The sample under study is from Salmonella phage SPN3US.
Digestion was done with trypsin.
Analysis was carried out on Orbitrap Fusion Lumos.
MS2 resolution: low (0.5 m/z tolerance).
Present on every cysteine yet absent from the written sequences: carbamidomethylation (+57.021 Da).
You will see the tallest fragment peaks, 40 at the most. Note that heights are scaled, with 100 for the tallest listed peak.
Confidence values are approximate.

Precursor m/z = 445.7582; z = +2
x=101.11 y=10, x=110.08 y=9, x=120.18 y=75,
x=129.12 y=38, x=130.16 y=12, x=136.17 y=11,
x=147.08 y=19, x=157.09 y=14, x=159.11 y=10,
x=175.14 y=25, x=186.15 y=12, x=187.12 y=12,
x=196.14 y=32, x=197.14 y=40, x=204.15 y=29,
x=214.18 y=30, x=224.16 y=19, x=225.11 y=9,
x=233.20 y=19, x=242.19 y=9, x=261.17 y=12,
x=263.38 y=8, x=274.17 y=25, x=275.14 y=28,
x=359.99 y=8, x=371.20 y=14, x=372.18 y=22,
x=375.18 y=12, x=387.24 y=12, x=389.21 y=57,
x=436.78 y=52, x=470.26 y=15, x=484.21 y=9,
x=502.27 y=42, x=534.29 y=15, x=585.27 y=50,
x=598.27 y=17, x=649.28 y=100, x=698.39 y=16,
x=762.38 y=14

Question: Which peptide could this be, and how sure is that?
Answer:
#1 QLFLNAGK, very high, 99%

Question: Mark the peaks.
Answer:
y1	147.08
y2	204.15
y3	275.14
y5	502.27
y6	649.28
y7	762.38
b2	242.19
y1-H2O	129.12
b2-H2O	224.16
b3-H2O	371.20
b5-H2O	598.27
a1	101.11
a2	214.18
b3-NH3 or y4-NH3	372.18
y4 or b3	389.21
b4-H2O or y5-H2O	484.21
p-H2O 2+	436.78
imm(F)	120.18

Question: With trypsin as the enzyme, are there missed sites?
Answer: None were missed.

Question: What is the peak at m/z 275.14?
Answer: For m/z 275.14, the assignment is y3: the last 3 residues (AGK), charge 1+.

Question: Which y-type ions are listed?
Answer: y1, y2, y3, y5, y6 and y7.